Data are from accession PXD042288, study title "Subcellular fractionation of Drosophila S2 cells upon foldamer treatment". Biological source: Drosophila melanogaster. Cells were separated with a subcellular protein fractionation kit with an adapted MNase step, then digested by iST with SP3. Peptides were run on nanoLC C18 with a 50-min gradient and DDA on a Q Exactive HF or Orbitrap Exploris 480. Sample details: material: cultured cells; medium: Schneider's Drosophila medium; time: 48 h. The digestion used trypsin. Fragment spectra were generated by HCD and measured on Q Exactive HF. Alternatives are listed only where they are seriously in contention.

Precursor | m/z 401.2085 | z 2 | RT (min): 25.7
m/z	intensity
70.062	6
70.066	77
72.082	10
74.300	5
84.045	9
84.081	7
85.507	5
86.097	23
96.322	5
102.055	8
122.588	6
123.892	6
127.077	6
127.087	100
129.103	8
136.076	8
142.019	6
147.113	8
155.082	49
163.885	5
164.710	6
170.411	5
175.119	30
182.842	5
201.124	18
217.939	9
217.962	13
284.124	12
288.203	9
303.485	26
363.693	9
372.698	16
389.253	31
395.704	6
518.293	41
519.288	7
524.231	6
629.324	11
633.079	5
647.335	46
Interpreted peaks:
| m/z | ion |
|---|---|
| 175.119 | y1 +R |
| 288.203 | y2 +L |
| 389.253 | y3 +T |
| 518.293 | y4 +E |
| 647.335 | y5 +E |
| 372.698 | y6(2+) +P |
| 155.082 | b2 +GP |
| 284.124 | b3 +E |
| 629.324 | y5-H2O |
| 363.693 | y6-H2O(2+) |
| 127.087 | a2 |
| 70.066 | Imm-P |
| 84.045 | Imm-E-H2O |
| 86.097 | Imm-L/I |
| 102.055 | Imm-E |
Rank 1: GPEETLR [very high]
Formula: C33H56N10O13
Precursor error: -0.5 ppm
Explained intensity: 71%
Backbone bonds with an ion: 6 of 6
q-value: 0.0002
Neutral mass: 800.402 Da